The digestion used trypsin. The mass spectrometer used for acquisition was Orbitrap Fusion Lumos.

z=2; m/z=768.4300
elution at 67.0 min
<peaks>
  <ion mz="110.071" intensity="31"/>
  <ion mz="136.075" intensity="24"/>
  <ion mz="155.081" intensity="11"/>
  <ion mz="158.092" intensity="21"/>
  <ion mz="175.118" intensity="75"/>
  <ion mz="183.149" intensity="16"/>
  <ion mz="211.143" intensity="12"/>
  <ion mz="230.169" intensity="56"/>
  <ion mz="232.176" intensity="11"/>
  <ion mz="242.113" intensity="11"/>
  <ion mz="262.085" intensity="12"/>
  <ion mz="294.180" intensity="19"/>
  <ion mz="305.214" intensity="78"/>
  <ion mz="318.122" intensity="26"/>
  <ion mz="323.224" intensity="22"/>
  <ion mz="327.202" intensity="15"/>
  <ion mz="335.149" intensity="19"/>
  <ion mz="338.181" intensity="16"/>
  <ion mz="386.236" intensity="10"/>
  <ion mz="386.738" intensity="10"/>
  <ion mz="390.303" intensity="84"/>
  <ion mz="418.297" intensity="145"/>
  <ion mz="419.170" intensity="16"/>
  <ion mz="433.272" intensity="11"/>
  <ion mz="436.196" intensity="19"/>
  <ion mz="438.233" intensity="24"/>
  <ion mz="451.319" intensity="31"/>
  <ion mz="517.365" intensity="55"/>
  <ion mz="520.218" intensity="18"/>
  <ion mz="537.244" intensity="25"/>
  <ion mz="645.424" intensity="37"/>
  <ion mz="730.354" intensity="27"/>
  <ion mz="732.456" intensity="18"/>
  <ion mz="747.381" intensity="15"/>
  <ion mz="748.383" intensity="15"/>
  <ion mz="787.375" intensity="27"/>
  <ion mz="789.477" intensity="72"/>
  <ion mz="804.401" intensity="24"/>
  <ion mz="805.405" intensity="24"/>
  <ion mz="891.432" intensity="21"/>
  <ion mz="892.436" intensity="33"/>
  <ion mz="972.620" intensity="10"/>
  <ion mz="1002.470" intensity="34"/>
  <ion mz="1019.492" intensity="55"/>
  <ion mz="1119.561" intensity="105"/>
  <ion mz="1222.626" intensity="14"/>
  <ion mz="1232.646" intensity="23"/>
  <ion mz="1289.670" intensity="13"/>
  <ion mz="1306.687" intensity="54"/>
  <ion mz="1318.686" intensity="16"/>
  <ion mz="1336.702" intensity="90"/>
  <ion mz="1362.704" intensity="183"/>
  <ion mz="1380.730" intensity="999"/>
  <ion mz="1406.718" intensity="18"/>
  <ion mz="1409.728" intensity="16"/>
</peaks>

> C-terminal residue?
Arginine [R].

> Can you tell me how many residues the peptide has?
11 residues.

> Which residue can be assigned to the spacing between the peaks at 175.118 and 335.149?
Spacing 160.031 -> cysteine (C) with carbamidomethylation, residue mass 160.031.

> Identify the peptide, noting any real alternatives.
(tmtpro)-LVQSGPLTTC(cam)R
Match confidence: very strong
Alternatives: none close

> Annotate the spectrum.
158.09 = y1-NH3 | 175.12 = y1 | 242.11 = internal SGP | 305.21 = whole tag | 318.12 = y2-NH3 | 335.15 = y2 | 390.30 = a1 | 418.30 = b1 | 419.17 = y3-NH3 | 436.20 = y3 | 517.37 = b2 | 520.22 = y4-NH3 | 537.24 = y4 | 645.42 = b3 | 730.35 = y6-NH3 | 732.46 = b4 | 747.38 = y6 | 787.38 = y7-NH3 | 789.48 = b5 | 804.40 = y7 | 805.41 = y7 isotope | 891.43 = y8 | 1002.47 = y9-NH3 | 1019.49 = y9

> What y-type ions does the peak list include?
y1, y2, y3, y4, y6, y7, y8 and y9.

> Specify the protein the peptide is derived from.
Beta-glucuronidase (Gusb, P12265), residues 156 to 166.